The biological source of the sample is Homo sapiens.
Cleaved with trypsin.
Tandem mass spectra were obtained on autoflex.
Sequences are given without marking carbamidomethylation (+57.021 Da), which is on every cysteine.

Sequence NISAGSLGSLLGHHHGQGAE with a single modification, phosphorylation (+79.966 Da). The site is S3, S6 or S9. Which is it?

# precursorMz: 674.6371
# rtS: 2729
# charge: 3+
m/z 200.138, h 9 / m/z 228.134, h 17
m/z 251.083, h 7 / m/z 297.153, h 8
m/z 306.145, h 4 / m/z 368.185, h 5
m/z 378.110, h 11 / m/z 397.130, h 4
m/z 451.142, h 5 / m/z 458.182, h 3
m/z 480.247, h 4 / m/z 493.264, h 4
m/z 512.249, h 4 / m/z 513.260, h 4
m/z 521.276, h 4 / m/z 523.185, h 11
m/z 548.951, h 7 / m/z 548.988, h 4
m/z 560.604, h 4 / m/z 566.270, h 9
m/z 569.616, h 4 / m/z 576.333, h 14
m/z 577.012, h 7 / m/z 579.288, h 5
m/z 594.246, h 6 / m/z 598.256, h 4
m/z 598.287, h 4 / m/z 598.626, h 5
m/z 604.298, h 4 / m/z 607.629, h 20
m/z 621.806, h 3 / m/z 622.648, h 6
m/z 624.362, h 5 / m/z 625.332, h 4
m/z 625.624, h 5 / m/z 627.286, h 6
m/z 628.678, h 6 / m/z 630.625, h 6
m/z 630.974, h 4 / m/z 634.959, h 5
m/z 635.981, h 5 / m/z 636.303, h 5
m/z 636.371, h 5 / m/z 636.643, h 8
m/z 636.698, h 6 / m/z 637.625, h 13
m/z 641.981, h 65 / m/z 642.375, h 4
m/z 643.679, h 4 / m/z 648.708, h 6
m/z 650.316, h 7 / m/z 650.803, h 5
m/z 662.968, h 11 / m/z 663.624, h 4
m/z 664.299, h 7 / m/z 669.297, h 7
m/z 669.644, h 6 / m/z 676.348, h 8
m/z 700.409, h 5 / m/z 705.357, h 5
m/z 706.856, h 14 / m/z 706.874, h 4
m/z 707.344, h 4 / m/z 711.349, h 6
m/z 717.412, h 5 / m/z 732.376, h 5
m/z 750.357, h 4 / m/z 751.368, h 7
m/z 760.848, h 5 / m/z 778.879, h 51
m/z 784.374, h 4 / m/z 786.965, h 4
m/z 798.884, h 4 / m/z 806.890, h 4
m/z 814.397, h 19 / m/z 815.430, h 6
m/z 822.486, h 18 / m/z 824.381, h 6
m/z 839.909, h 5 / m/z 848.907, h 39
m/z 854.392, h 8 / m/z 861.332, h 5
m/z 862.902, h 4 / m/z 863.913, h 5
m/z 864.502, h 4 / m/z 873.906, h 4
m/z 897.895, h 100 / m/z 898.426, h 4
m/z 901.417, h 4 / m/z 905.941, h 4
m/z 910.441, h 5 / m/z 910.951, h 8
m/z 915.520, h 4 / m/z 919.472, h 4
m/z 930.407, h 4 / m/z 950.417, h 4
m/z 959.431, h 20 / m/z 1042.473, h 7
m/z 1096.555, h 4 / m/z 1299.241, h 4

Assigned site S3: NIS(ph)AGSLGSLLGHHHGQGAE. Putting the modification on S3 matches b5 at 523.185, y16^2+ at 778.879 and y17^2+ at 814.397; putting it on S6 does not. It is S3, and not S9, that fits y14^2+ at 706.856, y16^2+ at 778.879 and y17^2+ at 814.397.

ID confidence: 99%
Peak identities: 598.26 y6, 1042.47 y10, 621.81 y12^2+, 650.32 y13^2+, 706.86 y14^2+, 750.36 y15^2+, 778.88 y16^2+, 814.40 y17^2+, 897.90 y18^2+, 228.13 b2, 523.19 b5, 873.91 b17^2+, 848.91 y18-H3PO4^2+, 297.15 b3-H3PO4, 378.11 b3-NH3, 512.25 b6-H3PO4, 625.33 b7-H3PO4, 732.38 b15-H3PO4^2+, 200.14 a2, 641.98 parent-H3PO4^3+